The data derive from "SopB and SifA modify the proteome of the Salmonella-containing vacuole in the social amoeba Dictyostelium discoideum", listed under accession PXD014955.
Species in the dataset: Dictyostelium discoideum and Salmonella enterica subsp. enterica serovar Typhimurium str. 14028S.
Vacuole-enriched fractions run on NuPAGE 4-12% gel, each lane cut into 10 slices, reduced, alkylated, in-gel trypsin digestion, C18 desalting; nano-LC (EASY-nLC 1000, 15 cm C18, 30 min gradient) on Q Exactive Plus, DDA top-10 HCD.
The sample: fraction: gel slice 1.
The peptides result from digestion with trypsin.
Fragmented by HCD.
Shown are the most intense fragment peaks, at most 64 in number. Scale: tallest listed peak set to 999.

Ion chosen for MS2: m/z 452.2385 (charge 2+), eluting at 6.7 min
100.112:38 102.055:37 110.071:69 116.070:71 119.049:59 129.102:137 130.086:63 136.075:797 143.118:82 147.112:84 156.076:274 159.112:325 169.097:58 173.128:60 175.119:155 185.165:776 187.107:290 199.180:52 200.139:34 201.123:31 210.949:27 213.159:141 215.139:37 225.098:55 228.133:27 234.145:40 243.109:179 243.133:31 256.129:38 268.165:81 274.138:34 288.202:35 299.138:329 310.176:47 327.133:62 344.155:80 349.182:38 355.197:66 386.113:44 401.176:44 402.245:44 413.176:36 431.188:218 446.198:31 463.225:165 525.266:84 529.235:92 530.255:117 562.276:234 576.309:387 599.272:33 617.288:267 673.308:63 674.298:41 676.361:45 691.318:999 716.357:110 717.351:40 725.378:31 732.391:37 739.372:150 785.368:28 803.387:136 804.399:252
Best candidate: VIEC(+57.02)NLR
Assignment confidence: 99%
Modified residues: carbamidomethylation on C4
Calculated mass: 902.4644 Da
Explained intensity: 32%
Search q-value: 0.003
From protein: Multifunctional protein pyr1-3 (pyr1-3, P20054)
Location: 1229-1235
Organism: Dictyostelium discoideum
Neutral mass: 902.462 Da
Interpreted peaks:
102.055 → Imm-E
175.119 → y1
185.165 → a2
213.159 → b2
288.202 → y2
402.245 → y3
562.276 → y4
673.308 → y5-H2O
691.318 → y5
804.399 → y6